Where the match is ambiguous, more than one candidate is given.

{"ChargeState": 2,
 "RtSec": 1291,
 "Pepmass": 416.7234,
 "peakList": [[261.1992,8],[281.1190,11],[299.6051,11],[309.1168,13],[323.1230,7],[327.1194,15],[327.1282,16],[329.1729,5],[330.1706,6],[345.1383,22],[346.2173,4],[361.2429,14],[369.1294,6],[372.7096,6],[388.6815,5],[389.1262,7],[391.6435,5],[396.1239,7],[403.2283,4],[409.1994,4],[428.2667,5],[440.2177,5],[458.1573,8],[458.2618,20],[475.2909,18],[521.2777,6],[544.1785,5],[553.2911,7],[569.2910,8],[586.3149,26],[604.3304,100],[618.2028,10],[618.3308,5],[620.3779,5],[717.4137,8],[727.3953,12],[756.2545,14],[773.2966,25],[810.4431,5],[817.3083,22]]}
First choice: DLENTLK - firm, 98%
PTMs: none
Elemental formula: C35H61N9O14
Monoisotopic mass: 831.4338 Da
Intensity explained: 47%
Backbone bonds with an ion: 4 of 6
Protein: ATP synthase subunit alpha (atpA, B8H5I2)
Protein's organism: Caulobacter vibrioides
Stretches of unproven order: T5-K7
Labelled peaks: y(3) = 361.2429; y(4) = 475.2909; y(5) = 604.3304; y(6) = 717.4137; y(4)-17 = 458.2618; y(5)-18 = 586.3149; a(3) = 330.1706; int ENT-18 = 327.1282; int ENT = 345.1383

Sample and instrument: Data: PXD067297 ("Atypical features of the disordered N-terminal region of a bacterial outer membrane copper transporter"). Derived from Caulobacter vibrioides NA1000. Conditions of this sample: strain: NA1000; medium: PYE. Digestion enzyme: trypsin. Measurements were performed with timsTOF Pro as the instrument.